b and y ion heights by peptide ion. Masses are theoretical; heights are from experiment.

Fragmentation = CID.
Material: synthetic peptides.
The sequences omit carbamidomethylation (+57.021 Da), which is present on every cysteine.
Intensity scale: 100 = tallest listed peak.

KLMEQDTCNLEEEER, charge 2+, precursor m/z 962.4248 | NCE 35
	(1179.495, 100) [y9]
	(898.377, 67) [y14^2]
	(1294.522, 50) [y10]
	(745.355, 49) [b6]
	(918.416, 39) [y7]
	(1078.447, 38) [y8]
	(562.247, 29) [y4]
	(691.289, 29) [y5]
	(1551.623, 29) [y12]
	(1422.580, 26) [y11]
	(1682.663, 21) [y13]
	(1362.603, 20) [b11]
	(746.326, 17) [b12^2]
	(804.373, 17) [y6]
	(1233.560, 17) [b10]
	(433.204, 13) [y3]
	(1491.645, 12) [b12]
	(304.162, 11) [y2]
	(846.403, 8) [b7]
	(1620.688, 8) [b13]
	(373.227, 7) [b3]
	(502.269, 7) [b4]
	(1795.747, 7) [y14]
	(776.315, 5) [y12^2]
	(841.835, 5) [y13^2]
	(1120.476, 5) [b9]
	(1749.731, 5) [b14]
	(617.284, 4) [b10^2]
	(647.764, 4) [y10^2]
	(711.794, 3) [y11^2]
	(875.369, 3) [b14^2]
	(1006.433, 3) [b8]
	(539.727, 1) [y8^2]

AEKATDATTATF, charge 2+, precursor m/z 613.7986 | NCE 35
	(531.259, 100) [b11^2]
	(960.463, 77) [b10]
	(267.134, 52) [y2]
	(513.759, 43) [y10^2]
	(788.378, 41) [b8]
	(687.331, 37) [b7]
	(540.266, 34) [y5]
	(1061.511, 28) [b11]
	(501.267, 24) [b5]
	(889.426, 21) [b9]
	(439.219, 17) [y4]
	(480.735, 15) [b10^2]
	(726.330, 12) [y7]
	(898.415, 11) [y9]
	(400.219, 9) [b4]
	(1026.510, 8) [y10]
	(329.182, 7) [b3]
	(338.171, 7) [y3]
	(578.280, 7) [y11^2]
	(827.378, 7) [y8]
	(445.217, 4) [b9^2]
	(201.087, 2) [b2]

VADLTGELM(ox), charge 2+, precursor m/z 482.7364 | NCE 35
	(465.201, 100) [y4]
	(279.137, 58) [y2]
	(686.336, 58) [b7]
	(500.271, 44) [b5]
	(566.249, 39) [y5]
	(799.420, 38) [b8]
	(166.053, 24) [y1]
	(399.224, 23) [b4]
	(408.180, 21) [y3]
	(286.140, 10) [b3]
	(557.293, 6) [b6]
	(679.333, 6) [y6]
	(794.360, 6) [y7]
	(171.113, 2) [b2]

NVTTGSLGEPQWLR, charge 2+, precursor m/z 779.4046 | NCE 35
	(699.394, 100) [y5]
	(885.458, 87) [y7]
	(673.352, 52) [b7]
	(859.416, 35) [b9]
	(828.436, 23) [y6]
	(998.542, 17) [y8]
	(1142.595, 17) [y10]
	(1243.643, 13) [y11]
	(1344.691, 13) [y12]
	(1085.574, 11) [y9]
	(730.373, 8) [b8]
	(474.282, 7) [y3]
	(1383.690, 7) [b13]
	(1270.606, 6) [b12]
	(956.468, 5) [b10]
	(1084.527, 5) [b11]
	(560.267, 4) [b6]
	(288.203, 3) [y2]
	(543.291, 3) [y9^2]
	(622.325, 3) [y11^2]
	(722.383, 3) [y13^2]
	(315.166, 2) [b3]
	(473.235, 2) [b5]
	(602.341, 2) [y4]

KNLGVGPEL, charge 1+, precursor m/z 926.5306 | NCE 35
	(512.319, 100) [b5]
	(795.436, 97) [b8]
	(684.393, 66) [y7]
	(571.309, 49) [y6]
	(798.436, 43) [y8]
	(569.341, 41) [b6]
	(415.219, 39) [y4]
	(358.197, 26) [y3]
	(514.287, 21) [y5]
	(666.393, 12) [b7]
	(413.251, 11) [b4]
	(356.229, 9) [b3]

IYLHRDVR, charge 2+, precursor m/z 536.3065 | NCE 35
	(798.426, 100) [b6]
	(274.187, 74) [y2]
	(527.298, 13) [b4]
	(175.119, 5) [y1]
	(897.494, 2) [b7]
	(389.214, 1) [y3]

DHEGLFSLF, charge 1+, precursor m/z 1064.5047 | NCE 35
	(899.426, 100) [b8]
	(699.310, 68) [b6]
	(786.342, 40) [b7]
	(552.241, 30) [b5]
	(949.478, 17) [y8]
	(812.419, 7) [y7]
	(439.157, 6) [b4]
	(382.136, 4) [b3]
	(683.376, 1) [y6]

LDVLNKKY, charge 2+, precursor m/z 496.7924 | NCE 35
	(382.737, 100) [y6^2]
	(665.398, 25) [y5]
	(440.250, 24) [y7^2]
	(328.187, 17) [b3]
	(764.466, 17) [y6]
	(811.504, 17) [b7]
	(406.255, 15) [b7^2]
	(552.314, 15) [y4]
	(229.118, 14) [b2]
	(182.081, 12) [y1]
	(310.176, 8) [y2]
	(441.271, 5) [b4]
	(683.409, 5) [b6]
	(438.271, 4) [y3]
	(879.493, 4) [y7]
	(333.203, 3) [y5^2]
	(555.314, 3) [b5]

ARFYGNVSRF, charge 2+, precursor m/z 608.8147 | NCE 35
	(526.275, 100) [b9^2]
	(989.484, 92) [y8]
	(842.416, 69) [y7]
	(679.352, 54) [y6]
	(808.410, 46) [b7]
	(709.342, 31) [b6]
	(895.442, 31) [b8]
	(228.146, 23) [b2]
	(409.219, 15) [y3]
	(508.288, 15) [y4]
	(538.277, 15) [b4]
	(573.296, 15) [y9^2]
	(622.331, 15) [y5]
	(375.214, 8) [b3]

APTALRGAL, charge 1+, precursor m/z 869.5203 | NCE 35
	(610.367, 100) [b6]
	(738.426, 34) [b8]
	(701.430, 21) [y7]
	(454.266, 20) [b5]
	(600.383, 14) [y6]
	(341.182, 11) [b4]
	(667.389, 11) [b7]
	(416.262, 7) [y4]
	(529.346, 7) [y5]
	(270.145, 4) [b3]
	(798.483, 4) [y8]

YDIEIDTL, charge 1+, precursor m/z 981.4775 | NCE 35
	(850.383, 100) [b7]
	(634.308, 45) [b5]
	(749.335, 42) [b6]
	(521.224, 28) [b4]
	(703.387, 8) [y6]
	(590.303, 7) [y5]
	(392.182, 5) [b3]
	(461.261, 2) [y4]

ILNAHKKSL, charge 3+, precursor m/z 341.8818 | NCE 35
	(455.777, 100) [y8^2]
	(399.235, 56) [y7^2]
	(227.175, 6) [b2]
	(446.772, 5) [b8^2]
	(306.695, 2) [y5^2]

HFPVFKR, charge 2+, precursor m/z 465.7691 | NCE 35
	(646.404, 100) [y5]
	(285.135, 58) [b2]
	(397.240, 12) [y6^2]
	(793.472, 9) [y6]
	(450.282, 7) [y3]
	(175.119, 6) [y1]
	(756.419, 4) [b6]
	(628.324, 1) [b5]